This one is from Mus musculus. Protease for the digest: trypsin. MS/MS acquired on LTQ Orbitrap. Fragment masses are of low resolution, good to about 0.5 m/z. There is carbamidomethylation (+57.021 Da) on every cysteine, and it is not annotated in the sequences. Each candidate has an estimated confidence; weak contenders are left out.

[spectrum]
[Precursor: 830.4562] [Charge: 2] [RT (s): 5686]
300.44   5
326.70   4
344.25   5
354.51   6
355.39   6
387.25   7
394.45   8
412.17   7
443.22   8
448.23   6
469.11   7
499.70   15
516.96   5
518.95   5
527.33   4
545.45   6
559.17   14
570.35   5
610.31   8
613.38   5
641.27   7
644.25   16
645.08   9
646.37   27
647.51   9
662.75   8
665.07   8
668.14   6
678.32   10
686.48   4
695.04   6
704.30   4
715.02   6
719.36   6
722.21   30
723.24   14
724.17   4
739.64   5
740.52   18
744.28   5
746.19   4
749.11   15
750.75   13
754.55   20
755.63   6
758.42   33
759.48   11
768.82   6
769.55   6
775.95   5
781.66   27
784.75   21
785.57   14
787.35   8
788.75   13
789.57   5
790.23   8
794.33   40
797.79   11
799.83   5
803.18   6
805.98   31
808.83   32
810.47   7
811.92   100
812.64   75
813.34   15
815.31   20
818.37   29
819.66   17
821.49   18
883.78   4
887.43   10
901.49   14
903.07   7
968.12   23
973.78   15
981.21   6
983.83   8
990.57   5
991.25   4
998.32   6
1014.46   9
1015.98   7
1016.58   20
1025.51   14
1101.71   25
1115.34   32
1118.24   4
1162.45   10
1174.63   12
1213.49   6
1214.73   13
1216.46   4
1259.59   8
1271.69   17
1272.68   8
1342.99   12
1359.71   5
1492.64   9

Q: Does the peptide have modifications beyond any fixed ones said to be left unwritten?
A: Yes. To be listed: a heavy SILAC label on K16.

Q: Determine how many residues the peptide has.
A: 16 residues in total.

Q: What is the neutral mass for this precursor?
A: The calculation (m/z − 1.00728) × 2 returns 1658.898 Da.

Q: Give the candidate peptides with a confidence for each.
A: LGFAGVVQEISFGTTK[+6.0201] [0.99]

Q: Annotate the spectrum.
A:
  355.39 y3
  412.17 y4
  527.33 b6-H2O
  545.45 b6
  559.17 y5
  644.25 b7
  646.37 y6
  647.51 y6 13C
  754.55 b8-H2O
  755.63 b8-H2O 13C
  821.49 precursor-H2O^2
  901.49 b9
  1014.46 b10
  1016.58 y9
  1101.71 b11
  1115.34 y10
  1214.73 y11
  1271.69 y12
  1272.68 y12 13C